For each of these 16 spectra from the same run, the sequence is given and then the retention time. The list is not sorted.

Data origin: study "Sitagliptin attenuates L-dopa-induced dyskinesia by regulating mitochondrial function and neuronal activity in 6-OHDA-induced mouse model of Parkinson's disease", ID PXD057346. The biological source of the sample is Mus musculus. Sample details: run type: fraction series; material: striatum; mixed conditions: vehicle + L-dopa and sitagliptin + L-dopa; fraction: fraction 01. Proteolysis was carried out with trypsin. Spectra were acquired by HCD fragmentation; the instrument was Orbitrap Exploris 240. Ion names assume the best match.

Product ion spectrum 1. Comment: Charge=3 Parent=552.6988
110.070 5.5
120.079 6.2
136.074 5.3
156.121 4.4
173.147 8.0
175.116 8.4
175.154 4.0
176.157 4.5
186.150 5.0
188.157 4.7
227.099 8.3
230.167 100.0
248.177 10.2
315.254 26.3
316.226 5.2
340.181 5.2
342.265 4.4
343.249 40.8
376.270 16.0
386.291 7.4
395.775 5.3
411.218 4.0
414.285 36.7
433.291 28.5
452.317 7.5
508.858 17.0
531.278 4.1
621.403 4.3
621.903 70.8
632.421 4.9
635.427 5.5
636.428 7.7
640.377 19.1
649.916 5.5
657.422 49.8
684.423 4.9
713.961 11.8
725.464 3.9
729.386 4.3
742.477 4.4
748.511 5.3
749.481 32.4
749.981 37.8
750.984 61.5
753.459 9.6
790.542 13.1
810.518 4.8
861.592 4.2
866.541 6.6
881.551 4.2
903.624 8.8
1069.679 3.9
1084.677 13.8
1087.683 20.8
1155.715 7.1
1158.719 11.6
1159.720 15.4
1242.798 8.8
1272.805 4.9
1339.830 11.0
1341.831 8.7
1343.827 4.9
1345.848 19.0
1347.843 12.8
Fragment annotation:
376.270 y1
433.291 y2
790.542 y3
395.775 y3 2+
903.624 y4
452.317 y4 2+
508.858 y5 2+
1242.798 y7
621.903 y7 2+
657.422 y8 2+
343.249 b1
414.285 b2
640.377 b4
753.459 b5
866.541 b6
315.254 a1
386.291 a2
725.464 a5
227.099 int. PE
340.181 int. PEI
411.218 int. APEI
810.518 int. PEILK[TMT6plex]
230.167 intact tag
Possible peptides:
1) [TMT6plex]-IAPEILK[TMT6plex]GK[TMT6plex]	99%
Recorded at 60.3 min

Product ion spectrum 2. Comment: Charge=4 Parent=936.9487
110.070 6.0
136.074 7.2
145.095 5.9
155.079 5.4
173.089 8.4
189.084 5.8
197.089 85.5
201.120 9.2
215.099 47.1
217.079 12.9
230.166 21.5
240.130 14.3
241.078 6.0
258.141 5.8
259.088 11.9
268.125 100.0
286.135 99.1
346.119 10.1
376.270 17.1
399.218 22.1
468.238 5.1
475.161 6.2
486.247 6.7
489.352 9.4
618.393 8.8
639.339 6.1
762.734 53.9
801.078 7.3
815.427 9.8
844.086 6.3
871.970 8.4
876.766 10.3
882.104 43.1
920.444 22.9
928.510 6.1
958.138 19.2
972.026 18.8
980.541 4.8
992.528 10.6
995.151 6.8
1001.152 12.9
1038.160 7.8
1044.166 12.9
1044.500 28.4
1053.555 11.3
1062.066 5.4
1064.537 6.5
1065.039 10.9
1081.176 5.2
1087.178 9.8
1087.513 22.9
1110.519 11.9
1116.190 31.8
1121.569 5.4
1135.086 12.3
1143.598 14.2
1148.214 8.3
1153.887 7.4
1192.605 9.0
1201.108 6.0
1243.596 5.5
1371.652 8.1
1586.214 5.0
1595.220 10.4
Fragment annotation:
376.270 y1
489.352 y2
618.393 y3
992.528 y7
1121.569 y8
639.339 y9 2+
980.541 y15 2+
1062.066 y16 2+
1143.598 y17 2+
762.734 y17 3+
1201.108 y18 2+
801.078 y18 3+
844.086 y19 3+
882.104 y20 3+
920.444 y21 3+
958.138 y22 3+
1001.152 y23 3+
1044.166 y24 3+
1087.178 y25 3+
1116.190 y26 3+
1153.887 y27 3+
215.099 b2
286.135 b3
399.218 b4
486.247 b5
815.427 y12-NH3 2+
871.970 y13-NH3 2+
928.510 y14-NH3 2+
972.026 y15-NH3 2+
1053.555 y16-NH3 2+
1135.086 y17-NH3 2+
1192.605 y18-NH3 2+
1371.652 y21-NH3 2+
197.089 b2-H2O
268.125 b3-H2O
468.238 b5-H2O
258.141 a3
145.095 int. TA-CO
155.079 int. TA-H2O
173.089 int. TA
189.084 int. SE-CO
201.120 int. LS
217.079 int. SE
241.078 int. EE-H2O
259.088 int. EE
346.119 int. SEE
475.161 int. SEEE
136.074 immonium Y
230.166 intact tag
1044.500 y24 3+ iso1
1087.513 y25 3+ iso1
Possible peptides:
1) [Acetyl]-ATALSEEELDNEDYYSLLNVRREASSEELK[TMT6plex]	99%
Recorded at 92.2 min

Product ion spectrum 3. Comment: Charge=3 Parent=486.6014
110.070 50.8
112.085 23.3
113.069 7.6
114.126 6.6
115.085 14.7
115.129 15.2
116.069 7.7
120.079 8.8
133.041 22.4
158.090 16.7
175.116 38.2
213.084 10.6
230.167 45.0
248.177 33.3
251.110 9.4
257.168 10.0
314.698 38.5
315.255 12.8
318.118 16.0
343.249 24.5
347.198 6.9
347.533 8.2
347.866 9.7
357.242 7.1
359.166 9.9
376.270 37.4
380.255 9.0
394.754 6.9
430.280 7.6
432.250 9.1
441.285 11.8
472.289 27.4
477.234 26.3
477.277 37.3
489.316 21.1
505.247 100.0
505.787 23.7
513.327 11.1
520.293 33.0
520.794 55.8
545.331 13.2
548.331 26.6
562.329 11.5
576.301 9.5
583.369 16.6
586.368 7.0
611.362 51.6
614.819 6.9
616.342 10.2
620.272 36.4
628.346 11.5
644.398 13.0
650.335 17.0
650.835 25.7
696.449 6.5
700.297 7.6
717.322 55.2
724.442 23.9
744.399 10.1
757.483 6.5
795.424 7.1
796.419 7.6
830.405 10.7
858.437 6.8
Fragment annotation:
175.116 y1
505.247 y4
620.272 y5
717.322 y6
359.166 y6 2+
830.405 y7
343.249 b1
472.289 b2
314.698 b3 2+
477.277 b6 2+
505.787 b7 2+
562.329 b8 2+
158.090 y1-NH3
318.118 y2-NH3
700.297 y6-NH3
611.362 b3-NH3
724.442 b4-NH3
315.255 a1
213.084 int. PD
112.085 immonium R-NH3
133.041 immonium C(cam)
230.167 intact tag
Possible peptides:
1) [TMT6plex]-LERLPDGLC[Carbamidomethyl]R	99%
Recorded at 47.7 min

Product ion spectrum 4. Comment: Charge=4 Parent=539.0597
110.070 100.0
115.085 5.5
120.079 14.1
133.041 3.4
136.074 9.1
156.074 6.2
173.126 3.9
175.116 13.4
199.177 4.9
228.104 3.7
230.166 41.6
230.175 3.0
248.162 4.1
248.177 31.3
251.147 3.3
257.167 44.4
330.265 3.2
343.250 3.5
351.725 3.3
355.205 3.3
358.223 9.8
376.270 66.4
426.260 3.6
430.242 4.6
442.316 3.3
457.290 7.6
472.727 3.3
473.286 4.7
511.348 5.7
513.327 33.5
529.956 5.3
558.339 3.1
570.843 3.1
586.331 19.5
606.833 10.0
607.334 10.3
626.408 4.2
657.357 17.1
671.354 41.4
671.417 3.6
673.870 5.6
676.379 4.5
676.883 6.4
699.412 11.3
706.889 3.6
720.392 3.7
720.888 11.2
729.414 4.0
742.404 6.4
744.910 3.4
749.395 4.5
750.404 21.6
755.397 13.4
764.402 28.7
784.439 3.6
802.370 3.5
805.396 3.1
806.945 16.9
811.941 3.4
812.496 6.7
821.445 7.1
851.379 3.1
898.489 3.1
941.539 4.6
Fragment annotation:
376.270 y1
513.327 y2
257.167 y2 2+
626.408 y3
784.439 y11 2+
898.489 y13 2+
358.223 b1
457.290 b2
586.331 b3
699.412 b4
812.496 b5
941.539 b6
606.833 b8 2+
671.354 b9 2+
720.888 b10 2+
764.402 b11 2+
755.397 b11-H2O 2+
811.941 b12-H2O 2+
558.339 a3
671.417 a4
251.147 int. LH
110.070 immonium H
230.166 intact tag
607.334 b8 2+ iso1
Possible peptides:
1) [TMT6plex]-QVELIERDEVSLHK[TMT6plex]	90%
Recorded at 52.7 min

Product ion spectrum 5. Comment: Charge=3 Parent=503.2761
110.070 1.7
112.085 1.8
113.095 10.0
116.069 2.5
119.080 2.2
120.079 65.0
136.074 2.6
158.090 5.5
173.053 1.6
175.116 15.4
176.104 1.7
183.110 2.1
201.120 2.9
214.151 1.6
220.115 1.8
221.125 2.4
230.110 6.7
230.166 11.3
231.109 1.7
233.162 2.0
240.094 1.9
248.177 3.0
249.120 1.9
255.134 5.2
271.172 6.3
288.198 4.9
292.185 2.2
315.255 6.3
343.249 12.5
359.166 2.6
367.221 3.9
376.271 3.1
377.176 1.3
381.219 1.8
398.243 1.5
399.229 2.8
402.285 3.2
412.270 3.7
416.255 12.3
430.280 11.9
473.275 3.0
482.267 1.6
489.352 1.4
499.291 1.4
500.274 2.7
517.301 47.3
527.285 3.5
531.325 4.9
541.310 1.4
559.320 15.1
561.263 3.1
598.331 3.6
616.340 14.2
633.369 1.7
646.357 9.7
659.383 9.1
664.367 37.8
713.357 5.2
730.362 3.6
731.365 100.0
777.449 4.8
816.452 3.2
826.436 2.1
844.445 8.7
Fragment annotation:
175.116 y1
288.198 y2
416.255 y3
517.301 y4
664.367 y5
777.449 y6
343.249 b1
430.280 b2
559.320 b3
616.340 b4
731.365 b5
844.445 b6
158.090 y1-NH3
271.172 y2-NH3
398.243 y3-H2O
399.229 y3-NH3
499.291 y4-H2O
500.274 y4-NH3
646.357 y5-H2O
412.270 b2-H2O
541.310 b3-H2O
598.331 b4-H2O
713.357 b5-H2O
826.436 b6-H2O
315.255 a1
402.285 a2
531.325 a3
816.452 a6
173.053 int. GD
221.125 int. FT-CO
230.110 int. TQ
231.109 int. FT-H2O
249.120 int. FT
359.166 int. FTQ-H2O
377.176 int. FTQ
112.085 immonium R-NH3
120.079 immonium F
230.166 intact tag
Possible peptides:
1) [TMT6plex]-LSEGDLFTQLR	99%
Recorded at 80.3 min

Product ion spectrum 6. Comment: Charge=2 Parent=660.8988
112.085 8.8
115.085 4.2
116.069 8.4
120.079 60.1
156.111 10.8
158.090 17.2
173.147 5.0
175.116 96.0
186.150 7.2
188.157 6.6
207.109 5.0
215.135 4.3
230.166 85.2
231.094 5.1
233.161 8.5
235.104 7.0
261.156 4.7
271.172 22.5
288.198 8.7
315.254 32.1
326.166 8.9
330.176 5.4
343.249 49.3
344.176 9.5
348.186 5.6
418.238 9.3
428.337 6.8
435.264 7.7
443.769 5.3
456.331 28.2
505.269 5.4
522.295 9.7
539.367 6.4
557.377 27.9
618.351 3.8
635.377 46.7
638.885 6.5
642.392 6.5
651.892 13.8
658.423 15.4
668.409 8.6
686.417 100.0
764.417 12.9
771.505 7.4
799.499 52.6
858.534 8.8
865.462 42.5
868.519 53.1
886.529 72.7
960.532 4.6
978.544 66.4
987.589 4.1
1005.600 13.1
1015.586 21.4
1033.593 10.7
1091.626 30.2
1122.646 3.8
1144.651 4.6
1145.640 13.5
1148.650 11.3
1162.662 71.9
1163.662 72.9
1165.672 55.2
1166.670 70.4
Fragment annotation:
175.116 y1
288.198 y2
435.264 y3
522.295 y4
635.377 y5
764.417 y6
865.462 y7
978.544 y8
343.249 b1
456.331 b2
557.377 b3
686.417 b4
799.499 b5
886.529 b6
1033.593 b7
158.090 y1-NH3
271.172 y2-NH3
418.238 y3-NH3
505.269 y4-NH3
618.351 y5-NH3
960.532 y8-H2O
539.367 b3-H2O
668.409 b4-H2O
868.519 b6-H2O
1015.586 b7-H2O
315.254 a1
428.337 a2
658.423 a4
771.505 a5
858.534 a6
1005.600 a7
651.892 precursor-H2O 2+
207.109 int. SF-CO
215.135 int. LT
231.094 int. TE
233.161 int. FL-CO
235.104 int. SF
261.156 int. FL
326.166 int. LTE-H2O
330.176 int. LSF-H2O
344.176 int. LTE
348.186 int. LSF
112.085 immonium R-NH3
120.079 immonium F
230.166 intact tag
Possible peptides:
1) [TMT6plex]-LLTELSFLR	99%
Recorded at 101.8 min

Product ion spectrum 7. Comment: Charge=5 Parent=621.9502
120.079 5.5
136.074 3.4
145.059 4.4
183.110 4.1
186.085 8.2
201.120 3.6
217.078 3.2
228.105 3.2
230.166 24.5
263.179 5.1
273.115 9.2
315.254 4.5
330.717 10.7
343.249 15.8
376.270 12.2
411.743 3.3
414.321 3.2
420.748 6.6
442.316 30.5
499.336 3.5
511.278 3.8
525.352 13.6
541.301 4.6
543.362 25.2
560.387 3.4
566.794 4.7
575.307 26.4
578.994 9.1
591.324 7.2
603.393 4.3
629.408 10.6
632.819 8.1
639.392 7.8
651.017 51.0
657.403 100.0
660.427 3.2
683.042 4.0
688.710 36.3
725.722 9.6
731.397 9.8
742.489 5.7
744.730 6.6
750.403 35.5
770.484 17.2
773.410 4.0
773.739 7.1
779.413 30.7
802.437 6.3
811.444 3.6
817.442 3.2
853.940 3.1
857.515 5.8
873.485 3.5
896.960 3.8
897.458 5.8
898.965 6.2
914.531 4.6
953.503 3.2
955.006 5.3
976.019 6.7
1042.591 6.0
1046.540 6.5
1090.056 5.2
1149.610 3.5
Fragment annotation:
376.270 y1
660.427 y3
330.717 y3 2+
511.278 y6 2+
1149.610 y7
575.307 y7 2+
632.819 y8 2+
811.444 y9 2+
541.301 y9 3+
578.994 y10 3+
976.019 y12 2+
651.017 y12 3+
688.710 y13 3+
731.397 y14 3+
750.403 y15 3+
779.413 y16 3+
343.249 b1
442.316 b2
543.362 b3
657.403 b4
770.484 b5
857.515 b6
914.531 b7
1042.591 b8
873.485 y5-NH3
566.794 y7-NH3 2+
802.437 y9-H2O 2+
525.352 b3-H2O
639.392 b4-H2O
315.254 a1
414.321 a2
629.408 a4
742.489 a5
145.059 int. SG
183.110 int. VT-H2O
186.085 int. GQ
201.120 int. VT
217.078 int. SE
273.115 int. SGQ
230.166 intact tag
Possible peptides:
1) [TMT6plex]-LVTNLSGQLSELK[TMT6plex]DQMTEQRK[TMT6plex]	99%
Recorded at 86.8 min

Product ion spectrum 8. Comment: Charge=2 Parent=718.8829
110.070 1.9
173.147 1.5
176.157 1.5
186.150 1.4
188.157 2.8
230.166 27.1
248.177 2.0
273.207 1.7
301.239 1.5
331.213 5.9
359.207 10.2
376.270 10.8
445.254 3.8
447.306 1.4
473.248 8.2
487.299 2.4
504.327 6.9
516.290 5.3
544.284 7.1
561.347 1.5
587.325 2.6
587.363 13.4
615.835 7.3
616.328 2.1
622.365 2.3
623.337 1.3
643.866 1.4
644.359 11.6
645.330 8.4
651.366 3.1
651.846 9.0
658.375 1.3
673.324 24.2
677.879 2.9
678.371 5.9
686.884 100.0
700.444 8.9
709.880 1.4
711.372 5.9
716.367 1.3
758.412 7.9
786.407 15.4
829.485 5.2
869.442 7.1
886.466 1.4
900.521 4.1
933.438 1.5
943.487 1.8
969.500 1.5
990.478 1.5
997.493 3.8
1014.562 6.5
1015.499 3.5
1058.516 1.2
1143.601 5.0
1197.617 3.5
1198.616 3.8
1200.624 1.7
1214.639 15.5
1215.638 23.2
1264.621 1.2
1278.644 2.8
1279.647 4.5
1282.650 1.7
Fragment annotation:
376.270 y1
504.327 y2
651.366 y3
359.207 b1
473.248 b2
544.284 b3
673.324 b4
786.407 b5
933.438 b6
487.299 y2-NH3
587.363 y3-CH4SO
700.444 y4-CH4SO
829.485 y5-CH4SO
900.521 y6-CH4SO
1014.562 y7-CH4SO
869.442 b6-CH4SO
997.493 b7-CH4SO
331.213 a1
445.254 a2
516.290 a3
645.330 a4
758.412 a5
686.884 precursor-CH4SO 2+
709.880 precursor-H2O 2+
230.166 intact tag
Possible peptides:
1) [TMT6plex]-ENAELM[Oxidation]QK[TMT6plex]	99%
Recorded at 30.1 min

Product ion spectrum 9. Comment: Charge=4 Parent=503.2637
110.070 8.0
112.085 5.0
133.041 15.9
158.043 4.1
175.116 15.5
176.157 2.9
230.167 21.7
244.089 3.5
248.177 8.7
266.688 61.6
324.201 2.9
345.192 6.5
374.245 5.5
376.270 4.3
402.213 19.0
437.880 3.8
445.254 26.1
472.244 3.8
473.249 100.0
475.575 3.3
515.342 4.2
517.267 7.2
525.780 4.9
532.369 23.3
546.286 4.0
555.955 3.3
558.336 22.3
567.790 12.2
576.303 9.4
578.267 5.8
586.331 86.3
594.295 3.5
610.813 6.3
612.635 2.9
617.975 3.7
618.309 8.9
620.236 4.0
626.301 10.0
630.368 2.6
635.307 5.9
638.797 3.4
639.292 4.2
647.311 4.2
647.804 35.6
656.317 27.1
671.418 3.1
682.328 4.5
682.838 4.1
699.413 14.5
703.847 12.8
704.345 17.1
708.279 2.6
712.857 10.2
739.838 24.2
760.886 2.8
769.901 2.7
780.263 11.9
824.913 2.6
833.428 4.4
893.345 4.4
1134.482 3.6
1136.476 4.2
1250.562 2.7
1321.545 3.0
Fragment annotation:
175.116 y1
532.369 y2
266.688 y2 2+
324.201 y3 2+
525.780 y6 2+
576.303 y7 2+
656.317 y8 2+
437.880 y8 3+
712.857 y9 2+
475.575 y9 3+
833.428 y12 2+
555.955 y12 3+
345.192 b1
402.213 b2
473.249 b3
586.331 b4
699.413 b5
682.328 b10 2+
739.838 b11 2+
515.342 y2-NH3
630.368 y3-NH3
517.267 y6-NH3 2+
567.790 y7-NH3 2+
647.311 y8-H2O 2+
647.804 y8-NH3 2+
703.847 y9-H2O 2+
704.345 y9-NH3 2+
760.886 y10-NH3 2+
824.913 y12-NH3 2+
445.254 a3
558.336 a4
671.418 a5
112.085 immonium R-NH3
133.041 immonium C(cam)
230.167 intact tag
Possible peptides:
1) [TMT6plex]-DGALIC[Carbamidomethyl]TSC[Carbamidomethyl]RDK[TMT6plex]R	99%
Recorded at 26.4 min

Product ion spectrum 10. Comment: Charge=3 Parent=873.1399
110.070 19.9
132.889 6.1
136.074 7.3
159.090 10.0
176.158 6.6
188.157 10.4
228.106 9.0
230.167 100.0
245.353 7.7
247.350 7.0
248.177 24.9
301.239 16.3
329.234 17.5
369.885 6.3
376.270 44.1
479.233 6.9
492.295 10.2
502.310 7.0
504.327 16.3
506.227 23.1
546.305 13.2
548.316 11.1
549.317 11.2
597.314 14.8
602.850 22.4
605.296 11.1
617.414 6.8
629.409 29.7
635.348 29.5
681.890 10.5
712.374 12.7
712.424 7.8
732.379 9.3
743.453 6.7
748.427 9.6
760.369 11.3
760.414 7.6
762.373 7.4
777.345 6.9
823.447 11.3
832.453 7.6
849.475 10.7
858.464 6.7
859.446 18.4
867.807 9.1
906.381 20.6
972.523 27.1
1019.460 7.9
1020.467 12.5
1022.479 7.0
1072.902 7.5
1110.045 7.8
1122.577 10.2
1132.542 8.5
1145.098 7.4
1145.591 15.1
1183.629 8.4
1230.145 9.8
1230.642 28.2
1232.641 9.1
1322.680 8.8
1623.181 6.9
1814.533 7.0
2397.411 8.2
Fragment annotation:
376.270 y1
548.316 y3
635.348 y4
748.427 y5
849.475 y6
823.447 y13 2+
1145.098 y18 2+
329.234 b1
492.295 b2
549.317 b3
712.374 b4
859.446 b5
972.523 b6
1183.629 b8
832.453 y6-NH3
1322.680 b9-NH3
301.239 a1
136.074 immonium Y
230.167 intact tag
1145.591 y18 2+ iso1
Possible peptides:
1) [TMT6plex]-VYGYFLPNRQSTITISGDK[TMT6plex]	99%
Recorded at 76.9 min

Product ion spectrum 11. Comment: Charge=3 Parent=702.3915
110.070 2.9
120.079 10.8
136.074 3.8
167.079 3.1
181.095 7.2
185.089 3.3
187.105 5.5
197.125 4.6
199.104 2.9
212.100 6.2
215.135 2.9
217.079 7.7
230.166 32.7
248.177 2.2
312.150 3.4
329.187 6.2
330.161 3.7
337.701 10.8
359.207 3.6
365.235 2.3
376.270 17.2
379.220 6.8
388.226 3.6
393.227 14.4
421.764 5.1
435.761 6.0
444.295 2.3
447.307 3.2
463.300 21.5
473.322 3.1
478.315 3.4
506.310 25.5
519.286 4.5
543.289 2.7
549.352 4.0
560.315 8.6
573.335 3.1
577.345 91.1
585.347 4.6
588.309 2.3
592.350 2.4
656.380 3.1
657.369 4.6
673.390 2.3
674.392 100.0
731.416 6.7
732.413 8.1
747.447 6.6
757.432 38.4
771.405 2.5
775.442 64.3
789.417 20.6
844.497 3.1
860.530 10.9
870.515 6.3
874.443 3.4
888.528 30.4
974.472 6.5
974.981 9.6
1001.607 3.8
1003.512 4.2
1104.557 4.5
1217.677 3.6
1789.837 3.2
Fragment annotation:
376.270 y1
463.300 y2
674.392 y4
337.701 y4 2+
789.417 y5
1003.512 y7
1104.557 y8
393.227 b1
506.310 b2
577.345 b3
775.442 b5
888.528 b6
1001.607 b7
1217.677 b9
560.315 y3-NH3
656.380 y4-H2O
657.369 y4-NH3
329.187 y4-NH3 2+
771.405 y5-H2O
757.432 b5-H2O
870.515 b6-H2O
365.235 a1
478.315 a2
549.352 a3
747.447 a5
860.530 a6
181.095 int. PT-H2O
197.125 int. TI-H2O
199.104 int. PT
212.100 int. PN
215.135 int. TI
217.079 int. TD
312.150 int. VDP
330.161 int. LTD
136.074 immonium Y
230.166 intact tag
Possible peptides:
1) [TMT6plex]-YLAPTILTDVDPNSK[TMT6plex]	99%
Recorded at 92.9 min

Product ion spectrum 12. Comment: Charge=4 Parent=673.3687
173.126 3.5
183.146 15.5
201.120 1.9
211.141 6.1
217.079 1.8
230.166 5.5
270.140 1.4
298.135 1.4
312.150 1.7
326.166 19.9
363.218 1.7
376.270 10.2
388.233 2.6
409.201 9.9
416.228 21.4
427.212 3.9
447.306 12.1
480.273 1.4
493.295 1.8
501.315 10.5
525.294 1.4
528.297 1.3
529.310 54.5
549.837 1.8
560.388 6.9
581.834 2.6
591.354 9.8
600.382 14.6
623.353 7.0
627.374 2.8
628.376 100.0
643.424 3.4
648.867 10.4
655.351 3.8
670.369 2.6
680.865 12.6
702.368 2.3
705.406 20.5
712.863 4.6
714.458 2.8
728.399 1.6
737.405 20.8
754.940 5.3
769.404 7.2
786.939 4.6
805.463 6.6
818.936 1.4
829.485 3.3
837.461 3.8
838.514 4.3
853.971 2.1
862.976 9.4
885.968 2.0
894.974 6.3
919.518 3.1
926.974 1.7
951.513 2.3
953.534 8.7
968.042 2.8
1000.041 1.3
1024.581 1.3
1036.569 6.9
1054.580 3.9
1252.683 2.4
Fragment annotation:
376.270 y1
447.306 y2
560.388 y3
525.294 y7 2+
581.834 y8 2+
655.351 y9 2+
712.863 y10 2+
769.404 y11 2+
818.936 y12 2+
926.974 y14 2+
416.228 b2
529.310 b3
628.376 b4
838.514 b6
953.534 b7
1054.580 b8
643.424 y4-CH4SO
714.458 y5-CH4SO
829.485 y6-CH4SO
493.295 y7-CH4SO 2+
549.837 y8-CH4SO 2+
623.353 y9-CH4SO 2+
680.865 y10-CH4SO 2+
737.405 y11-CH4SO 2+
786.939 y12-CH4SO 2+
894.974 y14-CH4SO 2+
1036.569 b8-H2O
501.315 a3
600.382 a4
173.126 int. TV-CO
183.146 int. PL-CO
201.120 int. TV
211.141 int. PL
217.079 int. DT
326.166 int. PLD
427.212 int. PLDT
230.166 intact tag
Possible peptides:
1) [TMT6plex]-GELVPLDTVLDM[Oxidation]LRDAM[Oxidation]LAK[TMT6plex]	99%
Recorded at 113.8 min

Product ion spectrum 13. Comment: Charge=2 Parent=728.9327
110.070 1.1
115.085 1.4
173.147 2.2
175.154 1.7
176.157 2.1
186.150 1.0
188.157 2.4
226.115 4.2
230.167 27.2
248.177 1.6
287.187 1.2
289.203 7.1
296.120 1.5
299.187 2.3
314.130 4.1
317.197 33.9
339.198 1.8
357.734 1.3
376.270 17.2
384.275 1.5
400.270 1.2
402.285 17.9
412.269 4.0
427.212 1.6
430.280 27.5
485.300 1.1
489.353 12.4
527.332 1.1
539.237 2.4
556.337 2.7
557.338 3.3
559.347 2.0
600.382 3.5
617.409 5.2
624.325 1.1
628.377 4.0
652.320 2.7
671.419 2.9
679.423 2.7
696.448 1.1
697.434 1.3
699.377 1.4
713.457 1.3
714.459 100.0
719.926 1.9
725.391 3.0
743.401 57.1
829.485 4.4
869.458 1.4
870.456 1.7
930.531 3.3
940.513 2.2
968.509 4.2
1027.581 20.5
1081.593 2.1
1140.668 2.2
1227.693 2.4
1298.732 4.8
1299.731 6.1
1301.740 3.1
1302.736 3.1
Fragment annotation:
376.270 y1
489.353 y2
617.409 y3
714.459 y4
357.734 y4 2+
829.485 y5
930.531 y6
1027.581 y7
1140.668 y8
317.197 b1
430.280 b2
527.332 b3
628.377 b4
743.401 b5
968.509 b7
1081.593 b8
600.382 y3-NH3
696.448 y4-H2O
697.434 y4-NH3
412.269 b2-H2O
725.391 b5-H2O
289.203 a1
402.285 a2
940.513 a7
719.926 precursor-H2O 2+
226.115 int. PQ
296.120 int. PTD-H2O
314.130 int. PTD
339.198 int. PQL
427.212 int. LPTD
539.237 int. PTDPQ
652.320 int. PTDPQL
230.167 intact tag
Possible peptides:
1) [TMT6plex]-SLPTDPQLK[TMT6plex]	99%
Recorded at 56.0 min

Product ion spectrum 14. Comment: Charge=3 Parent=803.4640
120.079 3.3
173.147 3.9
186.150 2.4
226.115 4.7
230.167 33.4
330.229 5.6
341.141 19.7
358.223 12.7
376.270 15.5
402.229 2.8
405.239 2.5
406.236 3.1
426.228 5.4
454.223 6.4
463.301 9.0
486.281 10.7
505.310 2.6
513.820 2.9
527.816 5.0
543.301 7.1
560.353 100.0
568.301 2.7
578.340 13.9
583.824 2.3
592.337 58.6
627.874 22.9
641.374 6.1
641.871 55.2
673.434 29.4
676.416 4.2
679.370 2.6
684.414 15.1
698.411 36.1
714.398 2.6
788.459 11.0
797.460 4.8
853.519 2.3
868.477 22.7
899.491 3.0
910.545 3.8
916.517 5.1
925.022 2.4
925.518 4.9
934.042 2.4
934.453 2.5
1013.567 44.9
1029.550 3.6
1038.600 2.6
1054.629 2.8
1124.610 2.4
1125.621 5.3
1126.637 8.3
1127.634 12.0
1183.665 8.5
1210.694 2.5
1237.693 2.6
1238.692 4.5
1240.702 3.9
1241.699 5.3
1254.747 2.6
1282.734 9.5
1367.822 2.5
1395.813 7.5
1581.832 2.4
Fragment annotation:
376.270 y1
463.301 y2
560.353 y3
673.434 y4
788.459 y5
916.517 y6
1013.567 y7
358.223 b1
486.281 b2
543.301 b3
1054.629 b6
527.816 b6 2+
1183.665 b7
592.337 b7 2+
1282.734 b8
641.871 b8 2+
1395.813 b9
698.411 b9 2+
868.477 b12 2+
925.022 b13 2+
899.491 y6-NH3
583.824 b7-NH3 2+
330.229 a1
1254.747 a8
1367.822 a9
797.460 precursor-H2O 3+
226.115 int. PQ
341.141 int. PQD
454.223 int. IPQD
641.374 int. PGK[TMT6plex]E
853.519 int. PGK[TMT6plex]EVI
230.167 intact tag
925.518 b13 2+ iso1
Possible peptides:
1) [TMT6plex]-QQGPGK[TMT6plex]EVIPQDIPSK[TMT6plex]	99%
Recorded at 55.0 min

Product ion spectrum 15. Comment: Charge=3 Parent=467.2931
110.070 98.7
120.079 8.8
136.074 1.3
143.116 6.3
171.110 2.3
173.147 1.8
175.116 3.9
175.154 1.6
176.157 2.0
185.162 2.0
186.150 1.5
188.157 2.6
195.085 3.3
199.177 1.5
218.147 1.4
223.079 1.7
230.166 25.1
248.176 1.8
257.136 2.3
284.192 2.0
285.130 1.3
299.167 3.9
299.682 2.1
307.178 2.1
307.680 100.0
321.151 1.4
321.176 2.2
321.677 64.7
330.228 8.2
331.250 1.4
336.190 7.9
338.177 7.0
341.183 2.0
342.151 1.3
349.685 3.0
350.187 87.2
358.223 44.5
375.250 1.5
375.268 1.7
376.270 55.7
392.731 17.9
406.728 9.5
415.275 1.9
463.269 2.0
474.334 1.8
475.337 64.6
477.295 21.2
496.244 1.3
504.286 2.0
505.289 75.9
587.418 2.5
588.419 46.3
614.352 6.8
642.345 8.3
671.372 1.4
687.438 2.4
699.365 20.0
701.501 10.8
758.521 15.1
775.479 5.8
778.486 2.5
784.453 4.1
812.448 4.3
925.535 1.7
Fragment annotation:
376.270 y1
475.337 y2
588.419 y3
701.501 y4
758.521 y5
358.223 b1
505.289 b2
642.345 b3
321.677 b3 2+
699.365 b4
350.187 b4 2+
812.448 b5
406.728 b5 2+
925.535 b6
463.269 b6 2+
341.183 b4-H2O 2+
504.286 b7-NH3 2+
330.228 a1
477.295 a2
614.352 a3
671.372 a4
784.453 a5
143.116 int. GL-CO
171.110 int. GL
195.085 int. HG
257.136 int. FH-CO
284.192 int. GLL
285.130 int. FH
342.151 int. FHG
110.070 immonium H
120.079 immonium F
230.166 intact tag
Possible peptides:
1) [TMT6plex]-QFHGLLVK[TMT6plex]	99%
Recorded at 51.7 min

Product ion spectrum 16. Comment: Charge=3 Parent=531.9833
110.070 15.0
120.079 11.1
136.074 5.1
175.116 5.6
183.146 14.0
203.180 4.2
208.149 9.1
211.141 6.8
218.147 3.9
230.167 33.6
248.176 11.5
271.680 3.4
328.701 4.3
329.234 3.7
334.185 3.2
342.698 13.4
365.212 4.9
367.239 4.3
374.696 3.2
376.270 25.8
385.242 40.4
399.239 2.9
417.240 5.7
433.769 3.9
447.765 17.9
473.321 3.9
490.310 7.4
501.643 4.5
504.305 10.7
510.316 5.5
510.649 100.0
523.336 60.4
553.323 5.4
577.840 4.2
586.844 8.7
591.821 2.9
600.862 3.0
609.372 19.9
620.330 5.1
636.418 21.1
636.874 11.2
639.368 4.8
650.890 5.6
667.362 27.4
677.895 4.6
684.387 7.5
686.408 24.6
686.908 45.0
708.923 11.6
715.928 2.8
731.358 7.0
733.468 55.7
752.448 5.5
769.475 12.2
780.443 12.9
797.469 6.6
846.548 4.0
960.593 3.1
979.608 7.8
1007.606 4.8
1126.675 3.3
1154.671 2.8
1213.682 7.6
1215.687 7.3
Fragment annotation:
376.270 y1
523.336 y2
636.418 y3
733.468 y4
367.239 y4 2+
846.548 y5
960.593 y6
609.372 y8 2+
374.696 b4 2+
600.862 y8-NH3 2+
684.387 b4-CH4SO
731.358 b4-NH3
1007.606 b7-CH4SO
1154.671 b8-CH4SO
510.649 precursor-CH4SO 3+
797.469 precursor 2+
120.079 immonium F
230.167 intact tag
Possible peptides:
1) [TMT6plex]-M[Oxidation]RTNLPIFK[TMT6plex]	99%
Recorded at 49.8 min